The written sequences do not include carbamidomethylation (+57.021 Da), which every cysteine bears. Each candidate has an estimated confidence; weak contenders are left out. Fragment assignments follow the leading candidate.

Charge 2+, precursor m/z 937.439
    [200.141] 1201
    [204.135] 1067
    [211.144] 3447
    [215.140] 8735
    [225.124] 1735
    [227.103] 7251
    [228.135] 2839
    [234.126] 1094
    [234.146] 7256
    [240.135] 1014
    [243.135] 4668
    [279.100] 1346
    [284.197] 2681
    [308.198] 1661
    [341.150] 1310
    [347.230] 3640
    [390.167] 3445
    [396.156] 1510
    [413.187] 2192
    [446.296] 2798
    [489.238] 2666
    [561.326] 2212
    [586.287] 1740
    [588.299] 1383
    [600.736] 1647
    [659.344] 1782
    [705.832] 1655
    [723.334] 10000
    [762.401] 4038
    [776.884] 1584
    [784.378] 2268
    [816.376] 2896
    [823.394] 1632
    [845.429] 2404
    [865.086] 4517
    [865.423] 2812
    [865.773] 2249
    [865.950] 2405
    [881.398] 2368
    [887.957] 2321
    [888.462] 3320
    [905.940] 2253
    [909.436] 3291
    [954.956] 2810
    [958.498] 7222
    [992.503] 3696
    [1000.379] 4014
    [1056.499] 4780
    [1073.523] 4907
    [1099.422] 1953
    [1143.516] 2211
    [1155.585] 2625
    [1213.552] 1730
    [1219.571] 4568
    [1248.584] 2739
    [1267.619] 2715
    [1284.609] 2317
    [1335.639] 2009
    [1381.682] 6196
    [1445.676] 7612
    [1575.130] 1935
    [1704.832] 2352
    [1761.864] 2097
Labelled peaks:
mz,ion
215.14,a2
225.12,b2-H2O
234.15,y2
243.14,b2
347.23,y3
390.17,PEY internal
446.30,y4
561.33,y5
723.33,y12 2+
762.40,y7
784.38,y13-CH4SO 2+
816.38,y13 2+
909.44,y8
992.50,y9-CH4SO
1056.50,y9
1219.57,y10
1284.61,y11-CH4SO
1445.68,y12
Putative peptide: EIWPEYFM(ox)NSDVLSK [99%]
Modified residues: oxidation on M8 | Share of listed intensity explained: 41% | Bond coverage: 10 of 14 | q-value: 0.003 | From protein: Arylphorin (LOC113516268, Q24995) | Species: Galleria mellonella | Observed mass: 1872.863 Da | Order not fixed by the main ion series: E1-I2, P4-E5, N9-S10, S14-K15

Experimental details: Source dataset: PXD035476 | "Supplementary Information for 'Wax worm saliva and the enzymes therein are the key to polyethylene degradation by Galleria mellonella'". Sample species: Galleria mellonella. Sample details: material: saliva; time: larva; medium: beeswax. The peptides result from digestion with trypsin. Data acquired on Q Exactive HF.